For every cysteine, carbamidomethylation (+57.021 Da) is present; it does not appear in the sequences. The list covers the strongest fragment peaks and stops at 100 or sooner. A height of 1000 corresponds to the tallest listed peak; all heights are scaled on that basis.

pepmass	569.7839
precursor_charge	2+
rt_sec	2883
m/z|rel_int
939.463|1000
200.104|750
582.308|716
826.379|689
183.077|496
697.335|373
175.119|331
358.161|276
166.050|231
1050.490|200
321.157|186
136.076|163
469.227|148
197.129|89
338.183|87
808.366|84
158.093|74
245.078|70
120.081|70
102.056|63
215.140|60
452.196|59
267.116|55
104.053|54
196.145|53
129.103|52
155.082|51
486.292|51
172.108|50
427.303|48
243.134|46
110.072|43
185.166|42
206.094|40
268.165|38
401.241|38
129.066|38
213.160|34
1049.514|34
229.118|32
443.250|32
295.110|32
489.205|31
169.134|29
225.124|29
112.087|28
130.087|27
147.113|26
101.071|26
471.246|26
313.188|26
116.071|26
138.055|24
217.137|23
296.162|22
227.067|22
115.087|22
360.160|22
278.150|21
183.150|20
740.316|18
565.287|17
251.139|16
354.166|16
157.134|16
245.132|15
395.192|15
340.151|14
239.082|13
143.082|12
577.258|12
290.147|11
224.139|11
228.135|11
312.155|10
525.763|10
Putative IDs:
  AQIEDLMYR, 99%
Molecular formula: C49H79N13O16S | Precursor mass error: +3.9 ppm | Share of listed intensity explained: 83% | Order not fixed by the main ion series: A1-Q2
Assigned peaks: [(101.071, "immonium Q"), (102.056, "immonium E"), (104.053, "immonium M"), (112.087, "immonium R-NH3"), (136.076, "immonium Y"), (158.093, "y1-NH3"), (172.108, "a2"), (175.119, "y1"), (183.077, "b2-NH3"), (200.104, "b2"), (215.140, "int(IE-CO)"), (217.137, "int(LM-CO)"), (225.124, "int(IE-H2O)"), (227.067, "int(ED-H2O)"), (229.118, "int(DL)"), (243.134, "int(IE)"), (245.078, "int(ED)"), (245.132, "int(LM)"), (267.116, "int(MY-CO)"), (295.110, "int(MY)"), (296.162, "b3-NH3"), (313.188, "b3"), (321.157, "y2-NH3"), (338.183, "y2"), (340.151, "int(IED-H2O)"), (358.161, "int(IED)"), (360.160, "int(DLM)"), (452.196, "y3-NH3"), (469.227, "y3"), (471.246, "int(IEDL)"), (489.205, "int(EDLM)"), (565.287, "y4-NH3"), (582.308, "y4"), (697.335, "y5"), (808.366, "y6-H2O"), (826.379, "y6"), (939.463, "y7"), (1049.514, "y8-H2O"), (1050.490, "y8-NH3")]

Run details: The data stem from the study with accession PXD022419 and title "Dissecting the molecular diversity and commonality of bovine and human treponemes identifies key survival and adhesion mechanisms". The sample: material: cell pellet. The protein sample was treated with trypsin for digestion. Instrument of acquisition: Q Exactive.